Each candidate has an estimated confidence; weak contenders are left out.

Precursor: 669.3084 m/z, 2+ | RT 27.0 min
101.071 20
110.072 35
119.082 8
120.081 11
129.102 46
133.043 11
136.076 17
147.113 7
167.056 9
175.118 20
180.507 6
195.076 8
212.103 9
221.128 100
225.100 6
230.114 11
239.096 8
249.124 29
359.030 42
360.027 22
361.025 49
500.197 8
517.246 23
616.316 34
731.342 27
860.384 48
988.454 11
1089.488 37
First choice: TFTQEDVNNNR
How sure: 0.99
PTMs: none
Elemental formula: C54H84N18O22
Matched intensity: 56%
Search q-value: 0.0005
Source protein: Calx-beta domain-containing protein (DPMN_033043, A0A9D4M330)
Location: 481-491
Order taken from the database: T1-F2, T3-Q4
Peaks accounted for: 221.128 a2 | 860.384 y7 | 1089.488 y9 | 616.316 y5 | 249.124 b2 | 731.342 y6 | 517.246 y4 | 101.071 Q immonium | 175.118 y1 | 120.081 F immonium | 230.114 internal-TQ | 212.103 internal-TQ-H2O

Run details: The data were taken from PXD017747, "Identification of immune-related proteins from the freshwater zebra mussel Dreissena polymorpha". organism=Dreissena polymorpha. Protease used: trypsin. Mass spectrometer: Q Exactive HF.